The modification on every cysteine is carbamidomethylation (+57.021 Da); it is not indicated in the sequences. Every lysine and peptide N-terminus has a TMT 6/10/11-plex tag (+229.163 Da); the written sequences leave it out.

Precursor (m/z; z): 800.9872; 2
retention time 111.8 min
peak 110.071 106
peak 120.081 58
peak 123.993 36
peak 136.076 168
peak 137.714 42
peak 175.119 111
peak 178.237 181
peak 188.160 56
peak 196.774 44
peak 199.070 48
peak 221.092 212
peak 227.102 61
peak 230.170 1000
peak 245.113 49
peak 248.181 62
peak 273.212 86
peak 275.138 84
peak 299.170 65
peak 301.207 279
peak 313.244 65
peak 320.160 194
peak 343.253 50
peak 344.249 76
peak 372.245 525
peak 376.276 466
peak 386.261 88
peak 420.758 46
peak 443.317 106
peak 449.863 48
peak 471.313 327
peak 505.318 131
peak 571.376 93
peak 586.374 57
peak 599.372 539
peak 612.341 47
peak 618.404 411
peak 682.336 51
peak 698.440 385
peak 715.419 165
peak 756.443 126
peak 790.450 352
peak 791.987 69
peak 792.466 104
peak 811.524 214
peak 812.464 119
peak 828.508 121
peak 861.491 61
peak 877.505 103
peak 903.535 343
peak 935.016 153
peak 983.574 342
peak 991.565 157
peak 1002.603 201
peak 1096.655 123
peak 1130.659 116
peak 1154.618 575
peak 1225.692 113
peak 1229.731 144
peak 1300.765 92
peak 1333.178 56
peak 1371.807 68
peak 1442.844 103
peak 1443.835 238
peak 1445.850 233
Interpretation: AAVQVLGDIEK
How sure: 0.99
Chemical formula: C66[13C]8H127N15[15N]2O21 | Mass error: -0.2 ppm | Share of listed intensity explained: 63% | Cleavages seen: 9 of 10 | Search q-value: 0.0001 | Protein: Methylmalonyl-CoA mutase, mitochondrial (MMUT, A0ABI7YG47) | Residues the ladder does not order: G7-D8
Fragment ions:
cleaved tag	230.170
b4	599.372
b2	372.245
y1	376.276
y3	618.404
b5	698.440
y5	790.450
y6	903.535
b8	983.574
b3	471.313
b1	301.207
b6	811.524
y7	1002.603
y4-H2O	715.419
y9	1229.731
y2	505.318
b9	1096.655
y8	1130.659
b10	1225.692
a3	443.317
precursor-NH3^2	792.466
a4	571.376
y10	1300.765
a1	273.212
a2	344.249
precursor-H2O^2	791.987
internal AVQ	299.170

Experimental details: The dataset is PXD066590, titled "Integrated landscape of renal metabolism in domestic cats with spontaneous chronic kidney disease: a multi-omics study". Sample origin: Felis catus. Sample conditions: material: kidney medulla. Proteolytic enzyme: trypsin. Instrument used: Orbitrap Fusion Lumos.